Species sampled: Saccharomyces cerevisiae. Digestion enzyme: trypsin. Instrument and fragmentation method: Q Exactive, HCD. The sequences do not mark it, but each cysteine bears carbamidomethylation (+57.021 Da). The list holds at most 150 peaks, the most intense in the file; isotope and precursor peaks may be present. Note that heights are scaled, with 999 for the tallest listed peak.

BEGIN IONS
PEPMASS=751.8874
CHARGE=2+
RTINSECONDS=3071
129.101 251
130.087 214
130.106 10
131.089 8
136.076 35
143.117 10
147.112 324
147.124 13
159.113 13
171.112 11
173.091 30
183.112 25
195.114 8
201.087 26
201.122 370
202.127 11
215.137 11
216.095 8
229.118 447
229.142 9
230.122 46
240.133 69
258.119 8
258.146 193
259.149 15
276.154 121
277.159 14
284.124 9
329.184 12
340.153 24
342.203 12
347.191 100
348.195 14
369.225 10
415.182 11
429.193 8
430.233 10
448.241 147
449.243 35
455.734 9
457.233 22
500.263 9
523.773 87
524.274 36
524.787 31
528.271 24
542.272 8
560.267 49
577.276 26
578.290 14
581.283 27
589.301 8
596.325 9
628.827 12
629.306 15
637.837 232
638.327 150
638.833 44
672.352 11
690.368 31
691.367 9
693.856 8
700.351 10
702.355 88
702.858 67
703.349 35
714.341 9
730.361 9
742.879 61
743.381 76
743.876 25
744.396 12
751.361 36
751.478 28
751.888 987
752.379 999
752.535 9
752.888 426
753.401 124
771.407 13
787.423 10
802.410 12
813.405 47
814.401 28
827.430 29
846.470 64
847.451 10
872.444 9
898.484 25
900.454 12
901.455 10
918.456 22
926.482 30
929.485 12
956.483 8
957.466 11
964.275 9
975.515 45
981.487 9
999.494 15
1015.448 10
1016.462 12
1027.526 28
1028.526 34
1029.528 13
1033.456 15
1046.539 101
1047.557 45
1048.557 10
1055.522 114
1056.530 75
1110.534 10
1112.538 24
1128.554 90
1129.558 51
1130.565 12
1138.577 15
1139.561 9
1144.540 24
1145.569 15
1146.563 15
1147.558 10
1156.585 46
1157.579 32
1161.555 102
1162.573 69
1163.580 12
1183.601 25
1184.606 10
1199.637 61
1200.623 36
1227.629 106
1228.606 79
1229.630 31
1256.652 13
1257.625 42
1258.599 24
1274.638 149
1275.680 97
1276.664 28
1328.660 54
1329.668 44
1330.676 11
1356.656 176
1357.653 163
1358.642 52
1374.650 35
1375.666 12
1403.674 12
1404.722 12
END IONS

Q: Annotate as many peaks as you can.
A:
ion	m/z
y(1)	147.112
y(2)	276.154
y(3)	347.191
y(4)	448.241
y(5)	577.276
y(6)	690.368
y(7)	846.470
y(8)	975.515
y(9)	1046.539
y(9)^2+	523.773
y(10)	1161.555
y(10)^2+	581.283
y(11)	1274.638
y(11)^2+	637.837
y(12)	1403.674
y(12)^2+	702.355
b(2)	229.118
b(3)	342.203
b(4)	457.233
b(5)	528.271
b(7)	813.405
b(8)	926.482
b(9)	1055.522
b(10)	1156.585
b(11)	1227.629
b(12)	1356.656
y(1)-H2O	129.101
y(1)-NH3	130.087
y(2)-H2O	258.146
y(3)-H2O	329.184
y(4)-H2O	430.233
y(5)-NH3	560.267
y(6)-H2O	672.352
y(9)-H2O	1028.526
y(10)-NH3	1144.540
y(11)-H2O	1256.652
y(11)-NH3	1257.625
y(11)-H2O^2+	628.827
y(11)-NH3^2+	629.306
b(10)-H2O	1138.577
b(10)-NH3	1139.561
a(2)	201.122
a(12)	1328.660
p-H2O^2+	742.879
p-NH3^2+	743.381
p^2+	751.888
internal TA	173.091
internal AE	201.087
internal ELDA	429.193
y(1)-H2O M+1	130.106
y(1)-NH3 M+1	131.089
a(2) M+1	202.127
b(2) M+1	230.122
y(2)-H2O M+1	259.149
y(2) M+1	277.159
y(3) M+1	348.195
y(4) M+1	449.243
y(9)^2+ M+1	524.274
y(6) M+1	691.367
y(12)^2+ M+1	702.858
p-NH3^2+ M+1	743.876
y(9)-H2O M+1	1029.528
b(9) M+1	1056.530
b(10) M+1	1157.579
a(12) M+1	1329.668
a(12) M+2	1330.676
b(12) M+1	1357.653

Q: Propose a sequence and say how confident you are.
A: VELDAERIETAEK (firm, 99%)